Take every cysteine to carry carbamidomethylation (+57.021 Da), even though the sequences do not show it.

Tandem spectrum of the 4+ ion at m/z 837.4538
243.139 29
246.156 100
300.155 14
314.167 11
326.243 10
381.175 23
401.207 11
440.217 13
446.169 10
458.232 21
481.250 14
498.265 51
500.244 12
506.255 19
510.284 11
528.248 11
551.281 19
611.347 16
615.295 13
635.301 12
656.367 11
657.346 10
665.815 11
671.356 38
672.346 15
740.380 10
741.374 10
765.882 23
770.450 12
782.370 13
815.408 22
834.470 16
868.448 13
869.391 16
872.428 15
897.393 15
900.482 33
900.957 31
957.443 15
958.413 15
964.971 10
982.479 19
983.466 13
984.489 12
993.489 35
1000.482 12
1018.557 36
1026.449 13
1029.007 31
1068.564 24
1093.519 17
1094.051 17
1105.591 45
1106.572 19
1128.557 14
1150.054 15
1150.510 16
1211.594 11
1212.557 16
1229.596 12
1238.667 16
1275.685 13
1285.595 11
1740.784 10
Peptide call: LGFNKPIPKPPDLQPGASNHGISLQEIPPER
Chance of being right: 0.90
Alternatives: none in contention
Calculated mass: 3345.7834 Da
Intensity explained: 15%
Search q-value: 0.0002
Source protein: Retinal guanylyl cyclase 1 (Gucy2e, P52785)
Position in protein: 1063-1093
Residues whose order the peaks leave open: L1-I7, P8-H20, G21-I22, S23-L24, P29-R31
Peaks accounted for:
y4	498.265
y9	1068.564
y15-H2O 2+	815.408
y11	1238.667
y5	611.347
y7	868.448
b7	770.450
y3	401.207
y6	740.380

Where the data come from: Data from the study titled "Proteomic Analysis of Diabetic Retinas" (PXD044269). Species: Mus musculus. Sample details: strain: C57BL/6J; material: retina; extract: global proteome (no glycan enrichment). Proteins were digested with trypsin. Instrument: LTQ Orbitrap Velos (fragmentation by HCD).